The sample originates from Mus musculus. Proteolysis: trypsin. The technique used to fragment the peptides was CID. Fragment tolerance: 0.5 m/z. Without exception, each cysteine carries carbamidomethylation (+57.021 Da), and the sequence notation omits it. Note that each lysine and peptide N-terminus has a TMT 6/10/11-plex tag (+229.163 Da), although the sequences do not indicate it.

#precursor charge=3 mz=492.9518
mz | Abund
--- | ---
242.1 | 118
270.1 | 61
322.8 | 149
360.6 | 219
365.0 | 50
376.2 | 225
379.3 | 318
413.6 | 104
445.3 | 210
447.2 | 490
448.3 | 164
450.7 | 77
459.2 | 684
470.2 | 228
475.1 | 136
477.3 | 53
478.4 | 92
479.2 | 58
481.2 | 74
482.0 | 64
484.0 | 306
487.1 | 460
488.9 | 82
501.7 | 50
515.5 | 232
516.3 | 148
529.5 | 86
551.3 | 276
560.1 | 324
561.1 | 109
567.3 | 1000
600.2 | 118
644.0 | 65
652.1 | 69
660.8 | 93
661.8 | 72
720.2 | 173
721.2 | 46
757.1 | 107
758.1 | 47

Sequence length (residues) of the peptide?
A total of 8 residues.

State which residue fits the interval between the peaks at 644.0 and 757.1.
The peaks are 113.1 apart, matching leucine or isoleucine (L/I) with residue mass 113.1.

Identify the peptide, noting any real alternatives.
HYNICLAK, probability 95%

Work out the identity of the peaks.
322.8 b3++
360.6 y4++
376.2 y1+
379.3 b4++
447.2 y2+
448.3 y2+ isotope
459.2 b5++
487.1 p-H2O+++
515.5 b6++
551.3 b7++
560.1 y3+
561.1 y3+ isotope
644.0 b3+
720.2 y4+
721.2 y4+ isotope
757.1 b4+
758.1 b4+ isotope

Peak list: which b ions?
b3, b4, b5, b6 and b7.

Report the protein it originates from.
F-box/WD repeat-containing protein 5 (Fbxw5, Q9QXW2), residues 502 to 509.

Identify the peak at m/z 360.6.
m/z 360.6 = y4++; the last 4 residues (CLAK), charge 2+.

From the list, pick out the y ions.
y1, y2, y3 and y4.